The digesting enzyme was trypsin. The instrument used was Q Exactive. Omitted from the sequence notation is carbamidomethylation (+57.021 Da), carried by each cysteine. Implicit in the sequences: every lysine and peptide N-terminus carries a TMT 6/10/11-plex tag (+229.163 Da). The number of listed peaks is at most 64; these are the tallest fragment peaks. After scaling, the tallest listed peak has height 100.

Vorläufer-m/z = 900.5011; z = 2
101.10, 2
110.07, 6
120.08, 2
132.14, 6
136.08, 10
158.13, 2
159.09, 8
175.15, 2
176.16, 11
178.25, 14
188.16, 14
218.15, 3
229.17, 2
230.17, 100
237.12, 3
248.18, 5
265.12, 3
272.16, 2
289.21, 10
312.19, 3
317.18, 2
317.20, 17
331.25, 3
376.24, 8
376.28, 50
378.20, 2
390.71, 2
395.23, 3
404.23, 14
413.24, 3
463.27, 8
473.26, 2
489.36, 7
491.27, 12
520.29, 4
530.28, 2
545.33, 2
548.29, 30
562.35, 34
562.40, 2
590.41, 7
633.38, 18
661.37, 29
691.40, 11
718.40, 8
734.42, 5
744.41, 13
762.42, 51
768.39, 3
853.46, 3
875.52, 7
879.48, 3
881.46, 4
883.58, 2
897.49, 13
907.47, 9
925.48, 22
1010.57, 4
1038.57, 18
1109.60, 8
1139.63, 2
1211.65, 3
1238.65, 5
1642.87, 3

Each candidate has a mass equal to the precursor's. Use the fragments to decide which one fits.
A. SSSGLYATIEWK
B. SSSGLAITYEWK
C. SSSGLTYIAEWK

C fits best. Matched b and y ions stand at 11 for A, 11 for B and 15 for C.

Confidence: 0.99
Marked peaks:
- immonium Y, 136.08
- immonium W, 159.09
- tag ion, 230.17
- int. TY-CO, 237.12
- int. TY, 265.12
- int. GLT, 272.16
- a1, 289.21
- b1, 317.20
- a2, 376.24
- y1, 376.28
- int. LTY, 378.20
- b2, 404.23
- a3, 463.27
- b3-H2O, 473.26
- b3, 491.27
- a4, 520.29
- b4-H2O, 530.28
- y2-NH3, 545.33
- b4, 548.29
- y2, 562.35
- a5, 633.38
- b5, 661.37
- y3, 691.40
- a6, 734.42
- b6-H2O, 744.41
- b6, 762.42
- y5, 875.52
- a7, 897.49
- b7-H2O, 907.47
- b7, 925.48
- a8, 1010.57
- b8, 1038.57
- b9, 1109.60
- y7, 1139.63
- b10, 1238.65